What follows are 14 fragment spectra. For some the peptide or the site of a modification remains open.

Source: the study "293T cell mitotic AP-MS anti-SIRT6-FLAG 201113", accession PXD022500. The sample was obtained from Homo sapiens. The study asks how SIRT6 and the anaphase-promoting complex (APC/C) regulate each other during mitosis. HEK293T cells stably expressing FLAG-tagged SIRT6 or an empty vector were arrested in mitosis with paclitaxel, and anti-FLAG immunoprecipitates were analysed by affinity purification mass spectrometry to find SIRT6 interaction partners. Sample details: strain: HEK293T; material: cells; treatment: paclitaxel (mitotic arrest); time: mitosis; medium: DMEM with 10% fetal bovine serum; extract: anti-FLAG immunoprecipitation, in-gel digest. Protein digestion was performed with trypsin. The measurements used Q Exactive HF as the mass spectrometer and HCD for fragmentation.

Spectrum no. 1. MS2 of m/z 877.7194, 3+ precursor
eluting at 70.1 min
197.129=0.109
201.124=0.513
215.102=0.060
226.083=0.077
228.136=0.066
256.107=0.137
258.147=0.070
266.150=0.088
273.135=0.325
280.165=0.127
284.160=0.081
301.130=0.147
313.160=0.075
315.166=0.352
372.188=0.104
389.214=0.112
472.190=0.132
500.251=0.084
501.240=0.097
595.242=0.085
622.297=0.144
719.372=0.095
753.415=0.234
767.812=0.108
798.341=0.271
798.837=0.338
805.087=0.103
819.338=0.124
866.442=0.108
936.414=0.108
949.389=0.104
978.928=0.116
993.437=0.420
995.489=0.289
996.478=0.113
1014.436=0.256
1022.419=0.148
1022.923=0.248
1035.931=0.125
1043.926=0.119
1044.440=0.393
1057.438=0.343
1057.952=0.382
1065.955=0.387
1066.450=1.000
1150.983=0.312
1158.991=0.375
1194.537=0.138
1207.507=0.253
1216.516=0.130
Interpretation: SLNWSSFVDNTFAEEFTTQNQK and a potassium ion in place of a proton (+37.956 Da), position not fixed by the fragments [weak, 40%]; else other [weak, 60%]
Precursor neutral mass: 2630.136 Da
Interpreted peaks: 389.214 y3+, 719.372 y6+, 866.442 y7+, 995.489 y8+, 798.341 y13++, 978.928 y16++, 1022.419 y17++, 1065.955 y18++, 1158.991 y19++, 201.124 b2+, 315.166 b3+, 501.240 b4+, 258.147 y2-NH3+, 372.188 y3-NH3+, 500.251 y4-NH3+, 1057.438 y18-NH3++, 1207.507 y20-NH3++, 798.837 y13++ isotope, 1022.923 y17++ isotope

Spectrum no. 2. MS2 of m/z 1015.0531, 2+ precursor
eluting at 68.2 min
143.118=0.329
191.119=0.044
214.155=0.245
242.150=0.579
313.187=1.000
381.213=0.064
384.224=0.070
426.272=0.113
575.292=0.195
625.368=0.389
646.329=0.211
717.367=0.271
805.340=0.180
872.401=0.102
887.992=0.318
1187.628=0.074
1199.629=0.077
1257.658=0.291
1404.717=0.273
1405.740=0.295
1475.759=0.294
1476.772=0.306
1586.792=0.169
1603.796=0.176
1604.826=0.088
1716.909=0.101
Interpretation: [+57.0215]-IAALQAFADQLIAAGHYAK [moderate, 75%]; else other [very weak, 25%]
Precursor neutral mass: 2028.092 Da
Interpreted peaks: 381.213 y3+, 575.292 y5+, 646.329 y6+, 717.367 y7+, 1257.658 y12+, 1404.717 y13+, 1475.759 y14+, 1716.909 y16+, 242.150 b2+, 313.187 b3+, 426.272 b4+, 625.368 b6+, 1199.629 b11+, 1586.792 y15-NH3+, 143.118 a1+, 214.155 a2+, 384.224 internal AALQ, 1476.772 y14+ isotope

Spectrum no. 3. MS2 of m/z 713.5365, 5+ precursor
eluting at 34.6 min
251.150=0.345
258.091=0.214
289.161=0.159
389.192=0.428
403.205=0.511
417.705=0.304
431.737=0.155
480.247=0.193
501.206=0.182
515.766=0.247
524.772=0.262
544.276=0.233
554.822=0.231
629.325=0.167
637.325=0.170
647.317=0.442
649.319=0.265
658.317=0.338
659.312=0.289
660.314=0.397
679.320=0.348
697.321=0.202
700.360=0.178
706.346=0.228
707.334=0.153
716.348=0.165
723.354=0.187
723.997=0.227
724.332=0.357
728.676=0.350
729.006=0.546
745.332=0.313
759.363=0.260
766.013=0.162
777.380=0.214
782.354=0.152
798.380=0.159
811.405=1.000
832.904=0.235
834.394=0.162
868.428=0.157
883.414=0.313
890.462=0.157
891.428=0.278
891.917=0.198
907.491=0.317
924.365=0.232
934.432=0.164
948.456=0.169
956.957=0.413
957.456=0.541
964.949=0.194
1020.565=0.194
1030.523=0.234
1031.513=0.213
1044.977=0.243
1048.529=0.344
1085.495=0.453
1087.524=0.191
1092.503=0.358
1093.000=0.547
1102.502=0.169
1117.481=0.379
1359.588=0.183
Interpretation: unidentified
Precursor neutral mass: 3562.646 Da

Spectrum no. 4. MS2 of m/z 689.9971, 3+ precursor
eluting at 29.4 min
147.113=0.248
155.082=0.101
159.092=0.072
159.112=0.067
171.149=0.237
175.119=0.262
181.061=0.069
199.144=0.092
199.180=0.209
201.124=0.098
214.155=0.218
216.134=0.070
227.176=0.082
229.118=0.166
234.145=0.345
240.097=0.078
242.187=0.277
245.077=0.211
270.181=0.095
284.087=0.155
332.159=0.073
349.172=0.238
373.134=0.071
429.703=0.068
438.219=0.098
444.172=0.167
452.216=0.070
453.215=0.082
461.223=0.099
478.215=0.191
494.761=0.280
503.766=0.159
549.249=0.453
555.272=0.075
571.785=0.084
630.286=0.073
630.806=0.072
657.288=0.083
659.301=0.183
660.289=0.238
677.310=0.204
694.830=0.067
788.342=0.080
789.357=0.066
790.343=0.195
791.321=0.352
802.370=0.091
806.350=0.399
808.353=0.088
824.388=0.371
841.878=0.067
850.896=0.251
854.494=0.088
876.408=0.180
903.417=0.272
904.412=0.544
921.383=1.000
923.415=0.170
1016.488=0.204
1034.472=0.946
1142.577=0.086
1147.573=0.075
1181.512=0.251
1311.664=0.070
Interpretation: [+57.0215]-QDTKYDLILDEQAEDSK [very weak, 35%]; else QD[+57.0215]TKYDLILDEQAEDSK [very weak, 25%]; else QDTK[+57.0215]YDLILDEQAEDSK [very weak, 5%]; else other [very weak, 35%]
The site of the modification is ambiguous.
Precursor neutral mass: 2066.969 Da
Interpreted peaks under the best match: 147.113 y1+, 234.145 y2+, 349.172 y3+, 478.215 y4+, 549.249 y5+, 677.310 y6+, 806.350 y7+, 921.383 y8+, 1034.472 y9+, 808.353 b6+, 461.223 b7++, 216.134 y2-H2O+, 659.301 y6-H2O+, 660.289 y6-NH3+, 788.342 y7-H2O+, 284.087 b2-NH3+, 790.343 b6-H2O+, 791.321 b6-NH3+, 903.417 b7-H2O+, 904.412 b7-NH3+, 452.216 b7-H2O++, 199.180 internal LI-CO, 201.124 internal DL-CO, 227.176 internal LI, 229.118 internal DL, 245.077 internal DE, 373.134 internal DEQ, 444.172 internal DEQA

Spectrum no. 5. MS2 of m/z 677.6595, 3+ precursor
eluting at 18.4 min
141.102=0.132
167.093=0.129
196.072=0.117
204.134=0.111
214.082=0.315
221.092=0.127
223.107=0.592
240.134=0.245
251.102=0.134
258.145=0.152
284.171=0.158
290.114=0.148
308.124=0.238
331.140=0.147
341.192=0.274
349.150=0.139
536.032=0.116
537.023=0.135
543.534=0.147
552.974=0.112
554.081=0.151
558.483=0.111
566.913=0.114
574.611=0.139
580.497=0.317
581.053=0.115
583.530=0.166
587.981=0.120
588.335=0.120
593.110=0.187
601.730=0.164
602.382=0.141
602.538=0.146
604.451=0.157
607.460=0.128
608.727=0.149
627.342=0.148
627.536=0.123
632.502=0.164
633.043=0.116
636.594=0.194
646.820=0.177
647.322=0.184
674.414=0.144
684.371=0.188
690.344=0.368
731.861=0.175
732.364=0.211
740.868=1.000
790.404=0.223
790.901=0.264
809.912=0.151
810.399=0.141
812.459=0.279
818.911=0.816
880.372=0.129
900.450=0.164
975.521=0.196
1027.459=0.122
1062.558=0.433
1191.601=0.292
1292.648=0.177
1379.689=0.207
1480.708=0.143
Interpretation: GSSYGVTSTESYKETLHK[+57.0215] [weak, 55%]; else GSSYGVTSTESYKETLH[+57.0215]K [very weak, 10%]; else GSSYGVTSTESYK[+57.0215]ETLHK [very weak, 5%]; else other [very weak, 30%]
The site of the modification is ambiguous.
Precursor neutral mass: 2029.957 Da
Interpreted peaks under the best match: 204.134 y1+, 341.192 y2+, 684.371 y5+, 812.459 y6+, 975.521 y7+, 1062.558 y8+, 1191.601 y9+, 1292.648 y10+, 646.820 y10++, 1379.689 y11+, 690.344 y11++, 1480.708 y12+, 740.868 y12++, 790.404 y13++, 818.911 y14++, 900.450 y15++, 731.861 y12-H2O++, 732.364 y12-NH3++, 809.912 y14-H2O++, 810.399 y14-NH3++, 214.082 b3-H2O+, 221.092 internal YG, 223.107 internal SY-CO, 240.134 internal KE-H2O, 251.102 internal SY, 258.145 internal KE, 290.114 internal SYG-H2O, 308.124 internal SYG, 647.322 y10++ isotope, 790.901 y13++ isotope

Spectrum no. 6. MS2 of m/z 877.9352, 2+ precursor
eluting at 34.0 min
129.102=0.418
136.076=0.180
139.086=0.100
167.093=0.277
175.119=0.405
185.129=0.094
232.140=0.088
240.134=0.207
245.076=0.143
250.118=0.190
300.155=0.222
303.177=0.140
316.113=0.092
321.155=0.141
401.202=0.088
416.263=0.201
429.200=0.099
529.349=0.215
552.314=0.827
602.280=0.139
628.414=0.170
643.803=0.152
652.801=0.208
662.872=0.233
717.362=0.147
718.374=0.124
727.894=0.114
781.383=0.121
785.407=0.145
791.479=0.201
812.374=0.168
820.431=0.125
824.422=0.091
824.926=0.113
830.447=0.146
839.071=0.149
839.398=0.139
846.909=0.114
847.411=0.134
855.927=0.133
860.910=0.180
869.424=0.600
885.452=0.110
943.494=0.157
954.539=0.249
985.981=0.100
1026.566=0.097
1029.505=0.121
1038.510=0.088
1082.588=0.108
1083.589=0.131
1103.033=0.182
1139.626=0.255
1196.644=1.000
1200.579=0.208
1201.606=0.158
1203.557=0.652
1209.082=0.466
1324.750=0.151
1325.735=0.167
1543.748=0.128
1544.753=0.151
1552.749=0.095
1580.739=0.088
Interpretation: H[+57.0215]GFRQEYLDTLYR [very weak, 20%]; else [+57.0215]-HGFRQEYLDTLYR [very weak, 15%]; else other [moderate, 65%]
The site of the modification is ambiguous.
Precursor neutral mass: 1753.856 Da
Interpreted peaks under the best match: 175.119 y1+, 552.314 y4+, 943.494 y7+, 1200.579 y9+, 812.374 b6+, 1203.557 b9+, 602.280 b9++, 652.801 b10++, 1580.739 b12+, 321.155 y2-NH3+, 1543.748 y12-NH3+, 643.803 b10-H2O++, 167.093 a1+, 1552.749 a12+, 869.424 prec-NH3++, 136.076 imm(Y), 1544.753 y12-NH3+ isotope

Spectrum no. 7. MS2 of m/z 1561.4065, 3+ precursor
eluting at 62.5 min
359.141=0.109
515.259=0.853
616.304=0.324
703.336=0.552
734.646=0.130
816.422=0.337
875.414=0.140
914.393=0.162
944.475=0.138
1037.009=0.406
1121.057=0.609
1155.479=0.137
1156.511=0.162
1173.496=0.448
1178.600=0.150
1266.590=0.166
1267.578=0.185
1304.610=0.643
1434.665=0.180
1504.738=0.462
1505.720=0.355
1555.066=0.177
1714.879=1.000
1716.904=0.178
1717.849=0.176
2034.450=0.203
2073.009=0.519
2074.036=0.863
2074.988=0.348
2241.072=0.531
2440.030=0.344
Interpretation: EWGNKPSDC[+57.0215]VPYKDEELYDLPAPC[+57.0215]TPLSLSC[+57.0215]LQLSTPENR as its M+3 isotope [strong, 90%]
Modifications: carbamidomethylation on C9, carbamidomethylation on C24 and carbamidomethylation on C31
Monoisotopic mass: 4678.1666 Da
Precursor neutral mass: 4681.198 Da (M+3 peak)
Interpreted peaks: 515.259 y4+, 616.304 y5+, 703.336 y6+, 816.422 y7+, 944.475 y8+, 1304.610 y11+, 1504.738 y13+, 1714.879 y15+, 2073.009 y18+, 1037.009 y18++, 2241.072 y20+, 1121.057 y20++, 914.393 b8+, 1173.496 b10+, 1155.479 b10-H2O+

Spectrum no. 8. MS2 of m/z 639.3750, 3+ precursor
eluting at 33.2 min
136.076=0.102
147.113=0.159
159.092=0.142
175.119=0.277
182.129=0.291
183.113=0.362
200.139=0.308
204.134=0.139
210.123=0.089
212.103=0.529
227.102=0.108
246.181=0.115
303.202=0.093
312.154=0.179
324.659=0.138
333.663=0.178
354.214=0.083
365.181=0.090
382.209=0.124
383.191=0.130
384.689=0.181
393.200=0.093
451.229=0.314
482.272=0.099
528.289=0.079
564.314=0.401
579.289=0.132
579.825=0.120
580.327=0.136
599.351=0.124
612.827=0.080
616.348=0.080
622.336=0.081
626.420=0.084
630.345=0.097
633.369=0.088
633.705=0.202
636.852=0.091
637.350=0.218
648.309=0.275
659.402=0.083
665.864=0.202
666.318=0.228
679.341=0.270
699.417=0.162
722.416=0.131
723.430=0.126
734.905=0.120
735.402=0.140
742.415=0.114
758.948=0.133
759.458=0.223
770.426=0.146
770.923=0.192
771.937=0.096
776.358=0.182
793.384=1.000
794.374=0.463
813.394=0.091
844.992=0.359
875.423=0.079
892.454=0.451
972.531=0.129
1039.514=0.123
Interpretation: QVTAAQLH[+57.0215]LRDPVAIVK [very weak, 25%]; else QVTAAQLHLRD[+57.0215]PVAIVK [very weak, 10%]; else other [moderate, 65%]
The site of the modification is ambiguous.
Precursor neutral mass: 1915.103 Da
Interpreted peaks under the best match: 147.113 y1+, 246.181 y2+, 626.420 y6+, 659.402 y11++, 723.430 y12++, 758.948 y13++, 844.992 y15++, 210.123 b2-H2O+, 312.154 b3-NH3+, 382.209 b4-H2O+, 383.191 b4-NH3+, 579.825 b10-NH3++, 734.905 b13-H2O++, 735.402 b13-NH3++, 770.426 b14-H2O++, 200.139 a2+, 633.369 prec-H2O+++, 482.272 internal LRDP, 580.327 b10-NH3++ isotope, 770.923 b14-H2O++ isotope

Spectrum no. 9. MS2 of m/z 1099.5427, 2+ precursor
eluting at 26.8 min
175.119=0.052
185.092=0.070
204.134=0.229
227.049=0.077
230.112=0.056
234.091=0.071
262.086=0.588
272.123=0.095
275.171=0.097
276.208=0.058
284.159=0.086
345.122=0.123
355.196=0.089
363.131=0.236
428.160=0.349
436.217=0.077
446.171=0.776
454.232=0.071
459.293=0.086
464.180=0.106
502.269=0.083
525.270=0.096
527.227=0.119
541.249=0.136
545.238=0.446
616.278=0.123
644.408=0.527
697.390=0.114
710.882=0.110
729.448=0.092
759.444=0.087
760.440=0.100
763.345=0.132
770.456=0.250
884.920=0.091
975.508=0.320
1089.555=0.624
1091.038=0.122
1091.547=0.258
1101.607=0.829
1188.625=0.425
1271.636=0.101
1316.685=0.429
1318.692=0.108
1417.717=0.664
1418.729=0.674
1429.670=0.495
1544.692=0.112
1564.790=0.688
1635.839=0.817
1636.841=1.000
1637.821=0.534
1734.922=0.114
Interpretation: no peptide assigned
Precursor neutral mass: 2197.071 Da

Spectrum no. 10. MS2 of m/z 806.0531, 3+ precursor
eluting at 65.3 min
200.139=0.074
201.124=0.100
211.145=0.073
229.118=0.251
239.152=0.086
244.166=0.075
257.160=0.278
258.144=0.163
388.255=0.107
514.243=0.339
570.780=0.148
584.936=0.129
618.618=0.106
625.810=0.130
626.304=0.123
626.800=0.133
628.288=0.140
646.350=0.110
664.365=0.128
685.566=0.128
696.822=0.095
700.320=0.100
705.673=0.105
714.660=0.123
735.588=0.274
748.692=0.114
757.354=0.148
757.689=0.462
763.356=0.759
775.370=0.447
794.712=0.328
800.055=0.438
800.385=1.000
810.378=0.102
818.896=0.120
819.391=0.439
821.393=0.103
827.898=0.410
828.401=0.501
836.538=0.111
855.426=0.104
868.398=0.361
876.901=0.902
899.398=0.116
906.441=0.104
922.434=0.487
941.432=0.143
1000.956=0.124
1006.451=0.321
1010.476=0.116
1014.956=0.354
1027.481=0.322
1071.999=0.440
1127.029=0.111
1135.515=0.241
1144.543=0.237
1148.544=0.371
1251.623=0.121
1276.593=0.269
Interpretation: INDRFEFPEQLPLDEFLQK + a calcium ion in place of two protons (+37.947 Da) (site open) [strong, 90%]
Precursor neutral mass: 2415.137 Da
Interpreted peaks: 388.255 y3+, 664.365 y5+, 1027.481 y8+, 514.243 y8++, 570.780 y9++, 821.393 y13++, 775.370 b6+, 922.434 b7+, 1148.544 b9+, 1276.593 b10+, 876.901 b14++, 941.432 b15++, 1014.956 b16++, 1135.515 b18++, 257.160 y2-H2O+, 258.144 y2-NH3+, 646.350 y5-H2O+, 625.810 y10-H2O++, 626.304 y10-NH3++, 757.354 b6-H2O+, 868.398 b14-NH3++, 1006.451 b16-NH3++, 1127.029 b18-NH3++, 200.139 a2+, 800.055 prec-H2O+++, 800.385 prec-NH3+++, 211.145 internal LP

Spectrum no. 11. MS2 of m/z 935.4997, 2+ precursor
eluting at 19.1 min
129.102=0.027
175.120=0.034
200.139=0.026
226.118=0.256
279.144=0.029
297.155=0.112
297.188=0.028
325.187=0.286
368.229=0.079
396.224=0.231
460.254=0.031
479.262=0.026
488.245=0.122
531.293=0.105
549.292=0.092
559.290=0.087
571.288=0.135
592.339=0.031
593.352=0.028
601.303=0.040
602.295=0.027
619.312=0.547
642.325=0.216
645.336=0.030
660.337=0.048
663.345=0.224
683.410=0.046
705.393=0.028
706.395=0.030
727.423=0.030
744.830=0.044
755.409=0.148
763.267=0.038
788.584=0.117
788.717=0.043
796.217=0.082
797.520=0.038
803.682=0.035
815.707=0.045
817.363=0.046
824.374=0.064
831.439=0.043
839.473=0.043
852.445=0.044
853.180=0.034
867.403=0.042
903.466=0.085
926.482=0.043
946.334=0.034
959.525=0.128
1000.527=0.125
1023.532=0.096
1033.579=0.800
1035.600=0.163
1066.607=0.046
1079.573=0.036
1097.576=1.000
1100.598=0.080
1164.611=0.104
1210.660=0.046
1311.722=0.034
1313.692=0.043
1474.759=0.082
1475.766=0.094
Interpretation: APQVYTIPPPK[+56.0262]EQM[+15.9949]AK [very weak, 35%]; else other [moderate, 65%]
Precursor neutral mass: 1868.985 Da
Interpreted peaks: 903.466 y7+, 1000.527 y8+, 1097.576 y9+, 549.292 y9++, 1210.660 y10+, 1311.722 y11+, 1474.759 y12+, 297.155 b3+, 396.224 b4+, 559.290 b5+, 660.337 b6+, 129.102 y1-H2O+, 200.139 y2-H2O+, 839.473 y7-CH4SO+, 1033.579 y9-CH4SO+, 1079.573 y9-H2O+, 279.144 b3-H2O+, 642.325 b6-H2O+, 755.409 b7-H2O+, 368.229 a4+, 531.293 a5+, 926.482 prec-H2O++, 325.187 internal PQV, 1475.766 y12+ isotope

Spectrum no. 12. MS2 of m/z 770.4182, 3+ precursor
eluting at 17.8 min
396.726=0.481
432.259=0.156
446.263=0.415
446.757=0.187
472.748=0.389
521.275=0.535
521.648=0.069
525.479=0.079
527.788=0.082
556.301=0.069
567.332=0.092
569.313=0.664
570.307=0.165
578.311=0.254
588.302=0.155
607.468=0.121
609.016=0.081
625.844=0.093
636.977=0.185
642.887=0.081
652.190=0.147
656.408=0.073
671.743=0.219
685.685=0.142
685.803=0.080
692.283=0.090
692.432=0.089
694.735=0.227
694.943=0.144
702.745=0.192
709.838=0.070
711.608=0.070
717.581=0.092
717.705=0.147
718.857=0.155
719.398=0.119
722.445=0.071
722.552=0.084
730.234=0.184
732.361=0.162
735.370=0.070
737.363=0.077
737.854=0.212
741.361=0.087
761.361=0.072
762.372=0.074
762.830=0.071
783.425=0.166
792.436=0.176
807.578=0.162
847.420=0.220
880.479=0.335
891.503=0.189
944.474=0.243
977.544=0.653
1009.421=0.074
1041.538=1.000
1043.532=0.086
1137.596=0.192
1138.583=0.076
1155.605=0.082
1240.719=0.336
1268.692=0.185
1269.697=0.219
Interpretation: GRPK[+57.0215]APQVYTIPPPKEQM[+15.9949]AK [very weak, 20%]; else [+57.0215]-GRPKAPQVYTIPPPKEQM[+15.9949]AK [very weak, 15%]; else other [moderate, 65%]
The site of the modification is ambiguous.
Precursor neutral mass: 2308.233 Da
Interpreted peaks under the best match: 847.420 y7+, 944.474 y8+, 472.748 y8++, 1041.538 y9+, 521.275 y9++, 567.332 b5+, 792.436 b7+, 396.726 b7++, 891.503 b8+, 446.263 b8++, 527.788 b9++, 1155.605 b10+, 578.311 b10++, 1268.692 b11+, 732.361 y6-H2O+, 783.425 y7-CH4SO+, 880.479 y8-CH4SO+, 1137.596 b10-H2O+, 1138.583 b10-NH3+, 569.313 b10-H2O++, 625.844 b11-H2O++, 1269.697 b11+ isotope

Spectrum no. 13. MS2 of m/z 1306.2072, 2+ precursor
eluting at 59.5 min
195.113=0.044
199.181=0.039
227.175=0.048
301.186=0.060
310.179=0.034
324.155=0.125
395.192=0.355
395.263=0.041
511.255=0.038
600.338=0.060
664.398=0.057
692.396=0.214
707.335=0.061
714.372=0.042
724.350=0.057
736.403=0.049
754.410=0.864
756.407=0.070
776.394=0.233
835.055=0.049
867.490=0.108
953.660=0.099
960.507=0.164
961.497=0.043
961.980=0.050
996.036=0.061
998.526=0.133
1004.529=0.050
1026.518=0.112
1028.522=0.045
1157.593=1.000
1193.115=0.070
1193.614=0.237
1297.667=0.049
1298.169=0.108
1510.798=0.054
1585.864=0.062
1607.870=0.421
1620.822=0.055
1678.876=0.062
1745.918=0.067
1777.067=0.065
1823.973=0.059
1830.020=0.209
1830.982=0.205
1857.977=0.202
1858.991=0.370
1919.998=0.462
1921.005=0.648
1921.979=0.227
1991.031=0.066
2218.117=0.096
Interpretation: no confident match
Precursor neutral mass: 2610.400 Da

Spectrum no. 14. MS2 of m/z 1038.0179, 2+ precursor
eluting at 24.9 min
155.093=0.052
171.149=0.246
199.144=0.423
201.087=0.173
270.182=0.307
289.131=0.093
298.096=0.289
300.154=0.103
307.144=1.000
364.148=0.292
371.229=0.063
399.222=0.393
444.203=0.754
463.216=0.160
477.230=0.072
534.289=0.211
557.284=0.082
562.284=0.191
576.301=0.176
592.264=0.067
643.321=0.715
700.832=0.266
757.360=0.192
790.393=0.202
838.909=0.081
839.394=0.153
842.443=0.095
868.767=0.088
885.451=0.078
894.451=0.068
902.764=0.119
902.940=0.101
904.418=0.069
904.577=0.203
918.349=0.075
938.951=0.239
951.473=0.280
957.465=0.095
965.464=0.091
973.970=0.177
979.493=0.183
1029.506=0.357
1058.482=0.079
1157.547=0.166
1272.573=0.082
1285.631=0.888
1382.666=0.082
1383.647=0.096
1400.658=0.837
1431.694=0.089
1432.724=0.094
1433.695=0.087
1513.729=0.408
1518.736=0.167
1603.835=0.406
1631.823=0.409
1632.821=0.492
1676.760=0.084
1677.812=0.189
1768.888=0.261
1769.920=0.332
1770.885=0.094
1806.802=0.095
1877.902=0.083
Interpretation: VVAEYLN[+0.9840]GAVREESIHC[+57.0215]K [very strong, 99%]
Modifications: deamidation on N7 and carbamidomethylation on C17
Monoisotopic mass: 2074.0153 Da
Error: +2.8 ppm
Precursor neutral mass: 2074.021 Da
Interpreted peaks: 307.144 y2+, 444.203 y3+, 557.284 y4+, 1285.631 y11+, 643.321 y11++, 1400.658 y12+, 700.832 y12++, 1513.729 y13+, 757.360 y13++, 838.909 y14++, 938.951 y16++, 199.144 b2+, 270.182 b3+, 399.222 b4+, 562.284 b5+, 790.393 b7+, 1431.694 b13+, 1518.736 b14+, 1631.823 b15+, 1768.888 b16+, 289.131 y2-H2O+, 1382.666 y12-H2O+, 1383.647 y12-NH3+, 171.149 a2+, 371.229 a4+, 534.289 a5+, 1603.835 a15+, 1029.506 prec-NH3++, 201.087 internal AE, 298.096 internal HC[+57.0215], 300.154 internal VAE, 364.148 internal AEY, 463.216 internal VAEY, 477.230 internal AEYL, 1632.821 b15+ isotope